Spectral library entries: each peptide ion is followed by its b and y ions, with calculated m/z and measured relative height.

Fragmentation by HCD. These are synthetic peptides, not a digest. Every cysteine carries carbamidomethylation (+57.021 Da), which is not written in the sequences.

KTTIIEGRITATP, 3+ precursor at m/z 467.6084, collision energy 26
116.07 100 y1
217.12 5 y2
230.15 3 b2
444.28 5 b4
450.27 2 b8++
506.81 2 b9++
557.33 8 b10++
592.85 32 b11++
643.38 63 b12++
686.41 1 b6

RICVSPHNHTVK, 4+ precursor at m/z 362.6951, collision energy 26
147.11 29 y1
215.62 29 b3++
246.18 10 y2
270.19 42 b2
278.15 8 y7+++
308.67 29 b5++
347.23 8 y3
368.20 55 y6++
416.72 75 y7++
430.22 100 b3
431.22 20 y11+++
460.24 29 y8++
484.29 6 y4
509.78 6 y9++
529.29 36 b4
598.33 22 y5
616.32 5 b5
735.39 13 y6
832.44 3 y7